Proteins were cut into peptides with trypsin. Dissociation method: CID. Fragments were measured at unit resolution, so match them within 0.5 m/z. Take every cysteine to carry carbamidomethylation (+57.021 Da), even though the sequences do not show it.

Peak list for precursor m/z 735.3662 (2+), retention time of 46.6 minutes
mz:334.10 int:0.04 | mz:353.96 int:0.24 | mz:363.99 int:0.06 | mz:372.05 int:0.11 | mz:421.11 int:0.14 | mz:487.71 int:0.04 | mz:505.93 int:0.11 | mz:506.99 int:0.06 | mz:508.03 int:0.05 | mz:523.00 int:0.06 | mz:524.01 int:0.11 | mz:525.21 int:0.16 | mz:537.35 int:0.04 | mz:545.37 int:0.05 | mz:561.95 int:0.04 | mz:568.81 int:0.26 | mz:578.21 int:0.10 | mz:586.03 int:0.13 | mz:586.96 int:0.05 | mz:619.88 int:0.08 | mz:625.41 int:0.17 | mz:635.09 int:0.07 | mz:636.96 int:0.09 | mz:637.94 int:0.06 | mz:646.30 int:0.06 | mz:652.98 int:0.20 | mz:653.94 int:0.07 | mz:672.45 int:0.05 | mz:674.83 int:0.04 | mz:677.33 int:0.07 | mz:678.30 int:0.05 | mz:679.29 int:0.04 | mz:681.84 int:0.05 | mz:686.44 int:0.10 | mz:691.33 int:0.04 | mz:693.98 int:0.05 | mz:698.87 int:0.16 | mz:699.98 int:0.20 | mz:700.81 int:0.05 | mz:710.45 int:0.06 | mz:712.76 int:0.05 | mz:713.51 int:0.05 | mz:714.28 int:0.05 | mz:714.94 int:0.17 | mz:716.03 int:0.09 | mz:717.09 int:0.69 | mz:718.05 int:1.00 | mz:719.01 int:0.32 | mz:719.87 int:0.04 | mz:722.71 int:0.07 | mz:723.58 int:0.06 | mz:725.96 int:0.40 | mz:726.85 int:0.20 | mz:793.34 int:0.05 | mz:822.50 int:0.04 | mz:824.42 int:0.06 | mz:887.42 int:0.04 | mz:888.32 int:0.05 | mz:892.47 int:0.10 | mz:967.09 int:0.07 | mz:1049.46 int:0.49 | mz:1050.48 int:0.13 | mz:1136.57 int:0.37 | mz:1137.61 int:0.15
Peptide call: GYISPQFVTNSEK, confident, 99%
Modifications: none
Elemental formula: C66H100N16O22
Theoretical neutral mass: 1468.7198 Da
Error: -1.3 ppm
Bond coverage: 6 of 12
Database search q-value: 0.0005
Measured neutral mass: 1468.718 Da
Stretches of unproven order: G1-Y2, P5-Q6, T9-K13
Explained peaks:
y(5): 578.21
y(6) +V: 677.33
y(7) +F: 824.42
y(9) +PQ: 1049.46
y(9)++: 525.21
y(10) +S: 1136.57
y(10)++: 568.81
y(11)++ +I: 625.41
b(3) +GYI: 334.10
b(4) +S: 421.11
b(6) +PQ: 646.30
b(7) +F: 793.34
b(8) +V: 892.47
p-H2O++: 725.96
y(9) 13C: 1050.48
y(10) 13C: 1137.61